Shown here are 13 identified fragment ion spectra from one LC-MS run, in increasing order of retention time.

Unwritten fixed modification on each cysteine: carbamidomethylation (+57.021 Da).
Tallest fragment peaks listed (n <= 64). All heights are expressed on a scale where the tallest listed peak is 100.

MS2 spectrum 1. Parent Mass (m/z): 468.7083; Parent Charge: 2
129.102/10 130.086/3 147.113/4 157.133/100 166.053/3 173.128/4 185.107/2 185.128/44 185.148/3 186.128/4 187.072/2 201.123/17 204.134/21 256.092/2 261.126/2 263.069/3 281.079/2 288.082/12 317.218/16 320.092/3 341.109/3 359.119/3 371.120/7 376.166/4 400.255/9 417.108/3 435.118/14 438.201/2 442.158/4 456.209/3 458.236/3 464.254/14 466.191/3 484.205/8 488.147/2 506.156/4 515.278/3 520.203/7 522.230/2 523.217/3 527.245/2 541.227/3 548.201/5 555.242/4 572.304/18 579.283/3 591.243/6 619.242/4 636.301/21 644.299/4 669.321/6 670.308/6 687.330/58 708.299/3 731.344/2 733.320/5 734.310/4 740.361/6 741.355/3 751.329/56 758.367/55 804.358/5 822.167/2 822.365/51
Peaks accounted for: y4 (522.230), y6 (708.299), y4-CH4SO (458.236), y5-H2O (619.242), y6-CH4SO (644.299), y7-NH3 (804.358), a2 (201.123)
Peptide candidates:
- DLADAM(+15.99)ER [0.90]
Chemical formula: C36H61N11O16S
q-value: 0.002
Protein: Cysteine synthase (cysM, Q1LQF9)
Taxon: Cupriavidus metallidurans
Neutral mass: 935.402 Da

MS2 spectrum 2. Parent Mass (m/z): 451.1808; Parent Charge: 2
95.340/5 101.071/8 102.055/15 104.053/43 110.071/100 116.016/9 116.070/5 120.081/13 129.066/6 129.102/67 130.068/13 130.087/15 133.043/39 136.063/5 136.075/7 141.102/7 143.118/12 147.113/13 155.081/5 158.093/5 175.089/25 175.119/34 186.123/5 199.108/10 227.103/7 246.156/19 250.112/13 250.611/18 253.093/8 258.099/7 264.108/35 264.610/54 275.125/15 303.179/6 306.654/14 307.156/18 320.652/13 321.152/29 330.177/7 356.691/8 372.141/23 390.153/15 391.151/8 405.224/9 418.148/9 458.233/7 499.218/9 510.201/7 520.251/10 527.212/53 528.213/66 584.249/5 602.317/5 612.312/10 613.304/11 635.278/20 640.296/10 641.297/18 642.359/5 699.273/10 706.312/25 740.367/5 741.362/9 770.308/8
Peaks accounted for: y1 (175.119), y4 (584.249), y5 (699.273), y6 (770.308), y1-NH3 (158.093), y3-CH4SO (405.224), y4-CH4SO (520.251), y5-CH4SO (635.278), y6-CH4SO (706.312), a2 (175.089), Imm-M (104.053), Imm-F (120.081)
Peptide candidates:
- MADDM(+15.99)FR [0.90]
Chemical formula: C36H56N10O13S2
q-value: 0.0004
Protein: N5-carboxyaminoimidazole ribonucleotide mutase (purE, Q1LR35)
Taxon: Cupriavidus metallidurans
Neutral mass: 900.347 Da

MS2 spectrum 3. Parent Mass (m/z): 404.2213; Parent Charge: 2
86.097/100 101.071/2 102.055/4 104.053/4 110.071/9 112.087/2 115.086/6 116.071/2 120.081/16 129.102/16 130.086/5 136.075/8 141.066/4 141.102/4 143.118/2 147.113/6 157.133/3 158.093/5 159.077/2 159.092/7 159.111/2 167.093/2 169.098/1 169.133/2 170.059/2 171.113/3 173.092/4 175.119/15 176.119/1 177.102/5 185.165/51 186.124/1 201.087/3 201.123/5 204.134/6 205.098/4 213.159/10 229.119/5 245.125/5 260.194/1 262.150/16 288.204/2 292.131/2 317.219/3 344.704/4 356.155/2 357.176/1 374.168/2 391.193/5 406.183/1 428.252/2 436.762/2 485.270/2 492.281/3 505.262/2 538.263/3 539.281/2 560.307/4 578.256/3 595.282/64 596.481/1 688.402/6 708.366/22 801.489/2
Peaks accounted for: y1 (175.119), y2 (262.150), y3 (391.193), y4 (538.263), y5 (595.282), y6 (708.366), b2 (213.159), y1-NH3 (158.093), y2-NH3 (245.125), y3-NH3 (374.168), y5-NH3 (578.256), a2 (185.165), int LG-CO (143.118), int LG (171.113), int GF-CO (177.102), int GF (205.098), Imm-L/I (86.097), Imm-E (102.055), Imm-R-NH3 (112.087), Imm-F (120.081)
Peptide candidates:
- VLGFESR [0.99]
Chemical formula: C36H58N10O11
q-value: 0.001
Protein: Glycine dehydrogenase (decarboxylating) (gcvP, Q1LHM2)
Taxon: Cupriavidus metallidurans
Neutral mass: 806.428 Da

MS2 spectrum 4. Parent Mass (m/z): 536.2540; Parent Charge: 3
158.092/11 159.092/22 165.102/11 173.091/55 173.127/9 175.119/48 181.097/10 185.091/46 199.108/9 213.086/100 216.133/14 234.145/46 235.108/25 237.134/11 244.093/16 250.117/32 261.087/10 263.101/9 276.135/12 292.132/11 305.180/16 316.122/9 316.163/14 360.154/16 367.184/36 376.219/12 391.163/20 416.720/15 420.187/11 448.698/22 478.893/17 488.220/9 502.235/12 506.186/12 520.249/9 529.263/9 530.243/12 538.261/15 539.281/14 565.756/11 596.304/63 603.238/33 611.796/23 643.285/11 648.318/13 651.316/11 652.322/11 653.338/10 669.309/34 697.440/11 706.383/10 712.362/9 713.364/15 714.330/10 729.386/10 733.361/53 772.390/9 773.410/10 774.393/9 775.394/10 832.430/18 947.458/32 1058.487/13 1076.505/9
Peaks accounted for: y2 (234.145), y3 (305.180), y4 (376.219), y5 (539.281), y6 (596.304), y7 (733.361), y7++ (367.184), y8 (832.430), y8++ (416.720), y9 (947.458), y10++ (538.261), y11++ (611.796), y12++ (669.309), y13+++ (478.893), b2 (173.091), y2-H2O (216.133), y10-NH3 (1058.487), int PDF (360.154), int DFQ (391.163), int DFQD (506.186), int PDFQD (603.238)
Peptide candidates:
- ATPDFQDVHGYAASK [0.99]
Chemical formula: C71H103N19O24
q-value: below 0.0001
Protein: Zinc-carboxypeptidase (Rmet_0979, Q1LPR1)
Taxon: Cupriavidus metallidurans
Neutral mass: 1605.740 Da

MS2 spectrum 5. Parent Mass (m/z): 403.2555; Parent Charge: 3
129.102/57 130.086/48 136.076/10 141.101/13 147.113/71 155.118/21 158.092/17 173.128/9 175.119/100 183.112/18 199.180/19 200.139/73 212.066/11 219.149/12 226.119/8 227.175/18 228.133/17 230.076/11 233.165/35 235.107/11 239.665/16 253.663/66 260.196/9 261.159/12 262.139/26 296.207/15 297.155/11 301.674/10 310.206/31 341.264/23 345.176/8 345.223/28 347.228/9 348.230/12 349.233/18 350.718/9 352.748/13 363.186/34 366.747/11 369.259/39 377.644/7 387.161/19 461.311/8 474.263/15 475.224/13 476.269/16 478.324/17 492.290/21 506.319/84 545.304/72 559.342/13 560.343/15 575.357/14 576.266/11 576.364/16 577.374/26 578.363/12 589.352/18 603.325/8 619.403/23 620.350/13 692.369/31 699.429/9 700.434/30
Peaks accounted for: y1 (147.113), y2 (262.139), y3 (363.186), y4 (476.269), y5 (589.352), b3 (369.259), b4 (506.319), b4++ (253.663), b5 (619.403), b5++ (310.206), b6++ (366.747), y1-H2O (129.102), y1-NH3 (130.086), y3-H2O (345.176), a3 (341.264), a4 (478.324)
Peptide candidates:
- RVIHLLLTDK [0.99]
Chemical formula: C55H98N16O14
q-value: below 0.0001
Protein: Transcriptional regulator (Rmet_3884, Q1LGH4)
Taxon: Cupriavidus metallidurans
Neutral mass: 1206.745 Da

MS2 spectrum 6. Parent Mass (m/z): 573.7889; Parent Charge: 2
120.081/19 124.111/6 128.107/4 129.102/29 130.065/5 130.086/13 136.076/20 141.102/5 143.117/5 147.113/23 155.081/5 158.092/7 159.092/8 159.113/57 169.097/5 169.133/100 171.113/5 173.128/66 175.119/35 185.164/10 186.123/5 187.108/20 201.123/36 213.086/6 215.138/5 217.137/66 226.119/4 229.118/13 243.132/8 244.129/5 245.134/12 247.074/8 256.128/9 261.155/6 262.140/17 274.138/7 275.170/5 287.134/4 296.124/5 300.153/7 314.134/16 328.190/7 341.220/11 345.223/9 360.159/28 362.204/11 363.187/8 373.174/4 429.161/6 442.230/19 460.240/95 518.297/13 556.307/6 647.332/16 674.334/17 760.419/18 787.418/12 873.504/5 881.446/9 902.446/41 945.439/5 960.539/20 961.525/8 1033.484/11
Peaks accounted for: y1 (147.113), y2 (262.140), y3 (363.187), y4 (460.240), y6 (674.334), y7 (787.418), y8 (902.446), y9 (1033.484), b2 (245.134), b3 (360.159), y1-H2O (129.102), y1-NH3 (130.086), y2-H2O (244.129), y4-H2O (442.230), a2 (217.137), int DPT-H2O (296.124), int DPT (314.134), int DPTD (429.161)
Peptide candidates:
- LMDIVDPTDK [0.99]
Chemical formula: C49H83N11O18S
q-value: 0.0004
Protein: Small ribosomal subunit protein uS10 (rpsJ, Q1LI31)
Taxon: Cupriavidus metallidurans
Neutral mass: 1145.563 Da
Probably mixed in: SVSLLEGVSGAK [z=2] - b2 (187.108), b3 (274.138), y3 (275.170), y4 (362.204), y7 (647.332), y8 (760.419), y9 (873.504), y10 (960.539)

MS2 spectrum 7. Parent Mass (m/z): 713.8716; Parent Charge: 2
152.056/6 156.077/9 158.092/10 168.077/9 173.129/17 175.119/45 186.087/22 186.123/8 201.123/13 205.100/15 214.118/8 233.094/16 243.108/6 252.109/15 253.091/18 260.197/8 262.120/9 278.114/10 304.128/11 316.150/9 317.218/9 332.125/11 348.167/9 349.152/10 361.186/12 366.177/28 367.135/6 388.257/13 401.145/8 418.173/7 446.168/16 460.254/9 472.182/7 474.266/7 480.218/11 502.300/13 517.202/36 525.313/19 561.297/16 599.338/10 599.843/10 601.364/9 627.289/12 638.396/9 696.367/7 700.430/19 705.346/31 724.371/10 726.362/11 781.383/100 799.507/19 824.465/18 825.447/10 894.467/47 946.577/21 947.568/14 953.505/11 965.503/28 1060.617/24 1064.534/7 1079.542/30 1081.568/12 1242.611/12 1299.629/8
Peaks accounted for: y1 (175.119), y5 (525.313), y6 (638.396), y8 (824.465), y9 (953.505), y10 (1081.568), b2 (233.094), y1-NH3 (158.092), y10-NH3 (1064.534), a2 (205.100), p-NH3++ (705.346)
Peptide candidates:
- TMIQEGELPPGVR [0.99]
Chemical formula: C61H103N17O20S
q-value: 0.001
Protein: Transcriptional regulator (Rmet_3889, Q1LGG9)
Taxon: Cupriavidus metallidurans
Neutral mass: 1425.729 Da
Probably mixed in: QGYNALGYSLADR [z=2] - b2 (186.087), b3 (349.152), y4 (474.266), y5 (561.297), y7 (781.383), y8 (894.467), y9 (965.503), y10 (1079.542), y11 (1242.611), y12 (1299.629)

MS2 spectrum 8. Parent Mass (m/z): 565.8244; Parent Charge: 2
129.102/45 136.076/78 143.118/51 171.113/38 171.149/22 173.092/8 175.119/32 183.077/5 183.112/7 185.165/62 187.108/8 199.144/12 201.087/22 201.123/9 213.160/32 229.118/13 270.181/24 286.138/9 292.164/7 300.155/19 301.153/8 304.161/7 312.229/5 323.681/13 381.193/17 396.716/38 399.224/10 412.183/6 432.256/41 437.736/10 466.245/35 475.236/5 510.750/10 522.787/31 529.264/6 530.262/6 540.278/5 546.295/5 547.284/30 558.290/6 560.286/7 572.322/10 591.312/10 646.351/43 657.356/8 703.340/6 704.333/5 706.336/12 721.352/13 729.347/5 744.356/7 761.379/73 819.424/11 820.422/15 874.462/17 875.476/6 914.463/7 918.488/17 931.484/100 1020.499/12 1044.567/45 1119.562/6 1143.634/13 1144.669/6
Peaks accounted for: y1 (175.119), y5 (591.312), y6 (706.336), y7 (819.424), y8 (918.488), b2 (213.160), b3 (312.229), a2 (185.165)
Peptide candidates:
- VIVIDISESR [0.90]
Chemical formula: C49H87N13O17
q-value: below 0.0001
Protein: Peptide deformylase (def, Q1LHD9)
Taxon: Cupriavidus metallidurans
Neutral mass: 1129.634 Da

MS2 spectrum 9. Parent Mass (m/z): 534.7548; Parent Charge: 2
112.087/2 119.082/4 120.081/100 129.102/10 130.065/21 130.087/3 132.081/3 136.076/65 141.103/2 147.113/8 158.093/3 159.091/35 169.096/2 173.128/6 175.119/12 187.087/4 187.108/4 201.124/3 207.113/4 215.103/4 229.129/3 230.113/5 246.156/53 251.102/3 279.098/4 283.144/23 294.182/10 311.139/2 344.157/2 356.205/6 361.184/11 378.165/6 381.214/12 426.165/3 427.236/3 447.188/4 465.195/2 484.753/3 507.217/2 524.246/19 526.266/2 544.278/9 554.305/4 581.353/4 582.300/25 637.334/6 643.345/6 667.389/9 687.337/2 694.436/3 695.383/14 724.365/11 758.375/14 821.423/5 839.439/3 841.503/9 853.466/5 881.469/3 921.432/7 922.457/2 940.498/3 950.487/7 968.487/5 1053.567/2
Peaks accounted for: y1 (147.113), y2 (294.182), y3 (381.214), y4 (544.278), y5 (643.345), y6 (758.375), y7 (921.432), b2 (311.139), b3 (426.165), y1-H2O (129.102), y1-NH3 (130.087), y4-H2O (526.266), a2 (283.144), int DV-CO (187.108), int DV (215.103), int YS (251.102), int YD (279.098), int YDV (378.165), int DVYS (465.195), Imm-F (120.081), Imm-Y (136.076)
Peptide candidates:
- FYDVYSFK [0.99]
Chemical formula: C54H69N9O14
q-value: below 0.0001
Protein: Ubiquinone/menaquinone biosynthesis C-methyltransferase UbiE (ubiE, Q1LRG9)
Taxon: Cupriavidus metallidurans
Neutral mass: 1067.495 Da
Probably mixed in: AQRPELWSLYNAR [z=3] - y1 (175.119), y2 (246.156), b3 (356.205), b5 (582.300), b6 (695.383), b7 (881.469)

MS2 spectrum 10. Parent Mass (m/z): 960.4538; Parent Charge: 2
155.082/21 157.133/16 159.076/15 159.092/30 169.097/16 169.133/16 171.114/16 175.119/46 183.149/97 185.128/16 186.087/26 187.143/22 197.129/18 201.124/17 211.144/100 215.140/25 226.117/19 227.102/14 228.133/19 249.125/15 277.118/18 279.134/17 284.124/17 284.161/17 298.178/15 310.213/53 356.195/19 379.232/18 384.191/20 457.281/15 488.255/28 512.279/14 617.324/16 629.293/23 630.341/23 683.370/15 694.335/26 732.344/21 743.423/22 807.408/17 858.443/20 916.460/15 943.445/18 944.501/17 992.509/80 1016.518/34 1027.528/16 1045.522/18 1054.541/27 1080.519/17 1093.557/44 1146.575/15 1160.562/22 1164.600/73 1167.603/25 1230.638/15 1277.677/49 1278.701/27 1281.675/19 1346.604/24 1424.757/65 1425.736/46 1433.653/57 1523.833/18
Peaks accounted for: y1 (175.119), y5 (617.324), y6 (732.344), y8 (916.460), y9 (1045.522), y10 (1160.562), y11 (1346.604), y12 (1433.653), b2 (277.118), a2 (249.125), Imm-W (159.092)
Peptide candidates:
- FEPISWDEALDEIAER [0.99]
Chemical formula: C86H126N20O30
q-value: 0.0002
Protein: Molybdopterin oxidoreductase (Rmet_3151, Q1LIK3)
Taxon: Cupriavidus metallidurans
Neutral mass: 1918.893 Da

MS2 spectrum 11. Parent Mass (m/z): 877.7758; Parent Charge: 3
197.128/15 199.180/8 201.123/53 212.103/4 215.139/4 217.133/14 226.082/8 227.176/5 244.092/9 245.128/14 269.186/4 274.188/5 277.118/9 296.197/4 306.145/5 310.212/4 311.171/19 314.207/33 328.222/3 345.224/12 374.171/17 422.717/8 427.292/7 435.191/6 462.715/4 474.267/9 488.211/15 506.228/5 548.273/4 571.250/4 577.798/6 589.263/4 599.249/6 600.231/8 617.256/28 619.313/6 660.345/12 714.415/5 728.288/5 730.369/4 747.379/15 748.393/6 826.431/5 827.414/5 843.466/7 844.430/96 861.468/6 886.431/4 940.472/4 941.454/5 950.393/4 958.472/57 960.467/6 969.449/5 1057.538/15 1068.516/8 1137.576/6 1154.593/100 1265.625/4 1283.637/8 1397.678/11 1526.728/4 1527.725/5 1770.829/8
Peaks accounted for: y2 (274.188), y3 (345.224), y4 (474.267), y5 (660.345), y6 (747.379), y7 (844.430), y7++ (422.717), y8 (958.472), y9 (1057.538), y10 (1154.593), y10++ (577.798), y11 (1283.637), y12 (1397.678), y13 (1526.728), y15 (1770.829), y22++ (1265.625), b2 (201.123), b3 (314.207), b4 (427.292), b8 (861.468), y8-H2O (940.472), y8-NH3 (941.454), y10-NH3 (1137.576), b3-H2O (296.197), b7-H2O (714.415), b8-H2O (843.466), int PV (197.128), int LL-CO (199.180), int NP (212.103), int LT (215.139), int PF-CO (217.133), int EN-H2O (226.082), int LL (227.176), int EN (244.092), int PF (245.128), int FE (277.118), int TGF (306.145), int LLT-H2O (310.212), int PVN (311.171), int LLT (328.222), int FEP (374.171), int PFEN (488.211), int PSWEA (571.250), int PFENE (617.256), y13 iso1 (1527.725)
Peptide candidates:
- TVLLTGFEPFENEPVNPSWEAVR [0.99]
Chemical formula: C121H179N29O37
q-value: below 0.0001
Protein: Pyrrolidone-carboxylate peptidase (pcp1, Q1LSC3)
Taxon: Cupriavidus metallidurans
Neutral mass: 2630.306 Da

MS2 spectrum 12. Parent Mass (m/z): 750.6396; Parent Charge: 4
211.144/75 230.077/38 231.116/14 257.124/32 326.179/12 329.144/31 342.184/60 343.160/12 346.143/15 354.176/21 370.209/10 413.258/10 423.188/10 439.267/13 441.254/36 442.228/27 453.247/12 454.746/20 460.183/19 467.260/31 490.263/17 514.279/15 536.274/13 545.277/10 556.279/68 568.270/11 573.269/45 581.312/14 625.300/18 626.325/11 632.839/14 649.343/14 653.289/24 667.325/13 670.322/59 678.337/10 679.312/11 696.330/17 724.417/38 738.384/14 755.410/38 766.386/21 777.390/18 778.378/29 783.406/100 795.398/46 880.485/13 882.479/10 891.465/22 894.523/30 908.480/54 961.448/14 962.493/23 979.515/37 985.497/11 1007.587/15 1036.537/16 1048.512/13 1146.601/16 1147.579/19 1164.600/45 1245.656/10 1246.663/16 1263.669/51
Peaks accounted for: b5 (354.176), b6 (467.260), b8 (696.330), b9 (795.398), b10 (908.480), b11 (979.515), b12 (1036.537), b13 (1164.600), b14 (1263.669), b9-H2O (777.390), b9-NH3 (778.378), b11-NH3 (962.493), b13-NH3 (1147.579), b14-H2O (1245.656), a6 (439.267), a10 (880.485), int AGQ (257.124), int NDV (329.144), int LND (343.160), int LAGQ (370.209), int LNDV (442.228)
Peptide candidates:
- GAGPALNDVLAGQVPIM(+15.99)VDNLPSSM(+15.99)PYIK [0.90]
Chemical formula: C132H215N33O42S2
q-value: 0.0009
Protein: Extra-cytoplasmic Solute Receptor protein (bug, Q1LR19)
Taxon: Cupriavidus metallidurans
Neutral mass: 2998.529 Da

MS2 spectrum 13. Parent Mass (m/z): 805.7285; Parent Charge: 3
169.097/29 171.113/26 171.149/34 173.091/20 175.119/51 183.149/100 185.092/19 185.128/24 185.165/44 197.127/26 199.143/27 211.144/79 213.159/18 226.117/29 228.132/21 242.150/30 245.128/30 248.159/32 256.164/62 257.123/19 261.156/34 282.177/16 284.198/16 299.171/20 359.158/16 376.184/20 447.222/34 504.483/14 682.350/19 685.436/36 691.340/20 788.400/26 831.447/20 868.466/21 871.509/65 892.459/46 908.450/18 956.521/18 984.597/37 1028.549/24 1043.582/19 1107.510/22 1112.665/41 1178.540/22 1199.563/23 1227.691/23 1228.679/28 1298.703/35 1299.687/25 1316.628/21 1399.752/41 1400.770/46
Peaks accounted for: y2 (261.156), y3 (376.184), y4 (447.222), y6 (691.340), y10 (1107.510), y11 (1178.540), b3 (256.164), y3-NH3 (359.158), b16-H2O++ (788.400)
Peptide candidates:
- GVVVAMTLEEAHAAVDMMLADNK [0.90]
Chemical formula: C102H171N27O34S3
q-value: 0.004
Protein: Phosphoribosylamine--glycine ligase (purD, Q1LQA6)
Taxon: Cupriavidus metallidurans
Neutral mass: 2414.164 Da

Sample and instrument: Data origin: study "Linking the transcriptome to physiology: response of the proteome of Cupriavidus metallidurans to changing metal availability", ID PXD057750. Sample source (organism): Cupriavidus metallidurans CH34. Digestion protease: trypsin. Instrument = Orbitrap Exploris 480; fragmentation = HCD.